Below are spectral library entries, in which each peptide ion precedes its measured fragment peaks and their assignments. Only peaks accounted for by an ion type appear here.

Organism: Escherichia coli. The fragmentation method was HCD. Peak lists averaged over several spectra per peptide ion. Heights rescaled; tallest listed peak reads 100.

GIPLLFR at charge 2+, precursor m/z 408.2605
120.081:31 [immonium F]
143.118:100 [a2]
158.092:6 [y1-NH3]
171.113:13 [b2]
175.119:41 [y1]
199.181:4 [int. LL-CO]
227.176:3 [int. LL]
305.161:8 [y2-NH3]
322.187:15 [y2]
323.208:68 [y5^2]
418.244:5 [y3-NH3]
435.271:87 [y3]
548.356:67 [y4]
628.379:3 [y5-NH3]
645.408:56 [y5]
Est. probability: 99%

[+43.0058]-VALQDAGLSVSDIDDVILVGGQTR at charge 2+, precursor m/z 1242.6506
101.071:1 [immonium Q]
115.087:1 [a1]
143.082:5 [b1]
175.119:4 [y1]
185.128:3 [int. AL]
214.118:21 [b2]
242.150:5 [int. LQ]
244.092:6 [int. QD]
276.167:5 [y2]
299.206:5 [a3]
313.188:6 [int. ALQ]
315.130:6 [int. QDA]
327.202:24 [b3]
357.177:8 [int. LQD]
372.152:6 [int. QDAG]
428.214:14 [int. ALQD]
455.263:7 [b4]
461.244:5 [y4]
501.243:3 [y5-NH3]
518.268:100 [y5]
553.259:1 [b5-NH3]
570.287:14 [b5]
617.338:20 [y6]
641.325:15 [b6]
681.323:1 [b7-NH3]
698.346:26 [b7]
730.420:34 [y7]
837.442:1 [y16^2]
843.502:13 [y8]
880.452:3 [b9-H2O]
898.460:1 [b9]
979.514:1 [b10-H2O]
1057.607:6 [y10]
1058.597:3 [y10+i]
1172.628:10 [y11]
1285.708:7 [y12]
1400.737:7 [y13]
1487.765:23 [y14]
1586.839:8 [y15]
1673.869:13 [y16]
1914.988:1 [y19]
Est. probability: 99%